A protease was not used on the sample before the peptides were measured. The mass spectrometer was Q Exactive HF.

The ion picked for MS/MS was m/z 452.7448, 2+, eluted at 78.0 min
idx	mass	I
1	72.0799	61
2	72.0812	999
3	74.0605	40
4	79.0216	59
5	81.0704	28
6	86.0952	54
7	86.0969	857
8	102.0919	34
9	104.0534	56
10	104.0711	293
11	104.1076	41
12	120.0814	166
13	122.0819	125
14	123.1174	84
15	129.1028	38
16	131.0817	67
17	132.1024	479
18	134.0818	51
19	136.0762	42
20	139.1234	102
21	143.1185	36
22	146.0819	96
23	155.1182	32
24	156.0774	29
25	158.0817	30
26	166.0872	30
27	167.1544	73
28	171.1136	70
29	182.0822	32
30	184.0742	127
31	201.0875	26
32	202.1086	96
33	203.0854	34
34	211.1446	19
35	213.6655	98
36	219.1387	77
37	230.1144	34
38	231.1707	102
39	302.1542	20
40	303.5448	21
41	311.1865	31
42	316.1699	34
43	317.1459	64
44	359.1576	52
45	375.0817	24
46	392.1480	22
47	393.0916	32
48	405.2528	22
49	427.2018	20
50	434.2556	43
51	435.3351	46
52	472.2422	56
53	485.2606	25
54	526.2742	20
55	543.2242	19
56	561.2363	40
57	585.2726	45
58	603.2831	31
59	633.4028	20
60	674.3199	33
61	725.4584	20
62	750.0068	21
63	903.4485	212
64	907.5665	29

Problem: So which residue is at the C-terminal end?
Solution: Leucine or isoleucine, symbol L/I.

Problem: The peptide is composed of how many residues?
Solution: It contains 9 residues.

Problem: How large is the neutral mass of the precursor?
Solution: The m/z less the proton mass (1.00728), all multiplied by 2, is 903.475 Da.

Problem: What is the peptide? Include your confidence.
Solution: {"SAAEIMAVL": "99%"}

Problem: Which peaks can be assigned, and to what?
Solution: y1 = 132.10; y2 = 231.17; b3 = 230.11; b4 = 359.16; b5 = 472.24; b6 = 603.28; b7 = 674.32; b6-H2O = 585.27; a2 = 131.08; AV-CO internal = 143.12; AV internal = 171.11; AE internal = 201.09; MA internal = 203.09; MAV internal = 302.15; IMA internal = 316.17; V immonium = 72.08; L/I immonium = 86.10; M immonium = 104.05